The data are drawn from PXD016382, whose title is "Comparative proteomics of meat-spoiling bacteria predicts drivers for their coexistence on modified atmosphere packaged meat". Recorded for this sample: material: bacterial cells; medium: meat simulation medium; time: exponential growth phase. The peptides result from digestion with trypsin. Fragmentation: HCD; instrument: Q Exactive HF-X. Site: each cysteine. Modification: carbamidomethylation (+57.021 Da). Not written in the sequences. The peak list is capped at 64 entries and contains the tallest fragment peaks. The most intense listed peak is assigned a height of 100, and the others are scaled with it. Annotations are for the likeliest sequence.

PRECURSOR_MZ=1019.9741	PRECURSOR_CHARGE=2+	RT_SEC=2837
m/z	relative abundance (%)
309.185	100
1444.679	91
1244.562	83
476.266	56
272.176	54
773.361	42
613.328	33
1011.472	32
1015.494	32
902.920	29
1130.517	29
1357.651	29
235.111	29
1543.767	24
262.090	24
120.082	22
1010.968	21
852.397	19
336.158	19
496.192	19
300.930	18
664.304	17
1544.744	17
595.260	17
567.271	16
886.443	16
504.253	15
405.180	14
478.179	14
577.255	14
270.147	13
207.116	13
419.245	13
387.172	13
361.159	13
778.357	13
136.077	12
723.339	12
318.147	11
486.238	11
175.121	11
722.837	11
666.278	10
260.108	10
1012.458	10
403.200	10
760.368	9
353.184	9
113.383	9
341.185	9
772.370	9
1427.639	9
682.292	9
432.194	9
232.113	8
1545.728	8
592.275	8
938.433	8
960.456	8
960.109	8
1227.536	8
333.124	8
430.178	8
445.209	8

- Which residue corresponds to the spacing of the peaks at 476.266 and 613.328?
  The separation is 137.062, consistent with histidine (H) at residue mass 137.059.

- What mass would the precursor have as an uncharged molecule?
  From (m/z − 1.00728) × 2 we get 2037.934 Da.

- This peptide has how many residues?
  It contains 17 residues.

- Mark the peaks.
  {"y1 +R": 175.121, "y2 +P": 272.176, "y3 +F": 419.245, "y4 +G": 476.266, "y5 +H": 613.328, "y6 +C": 773.361, "y7 +I": 886.443, "y8 +E": 1015.494, "y9 +D": 1130.517, "y10 +N": 1244.562, "y11 +I": 1357.651, "y12 +S": 1444.679, "y12++": 722.837, "y13 +V": 1543.767, "y13++": 772.370, "y14++ +C": 852.397, "y15++ +T": 902.920, "y16++ +A": 938.433, "b2 +YA": 235.111, "b3 +T": 336.158, "b4 +C": 496.192, "b5 +V": 595.260, "b6 +S": 682.292, "y10-NH3": 1227.536, "y12-NH3": 1427.639, "b3-H2O": 318.147, "b4-H2O": 478.179, "b5-H2O": 577.255, "a2": 207.116, "prec-H2O++": 1010.968, "prec-NH3++": 1011.472, "int CV-CO": 232.113, "int CV": 260.108, "int TC": 262.090, "int ATC": 333.124, "int TCV": 361.159, "int ATCV": 432.194, "immonium F": 120.082, "immonium Y": 136.077, "y12++ isotope": 723.339}

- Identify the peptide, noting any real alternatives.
  YATCVSINDEICHGFPR
Conf.: 0.99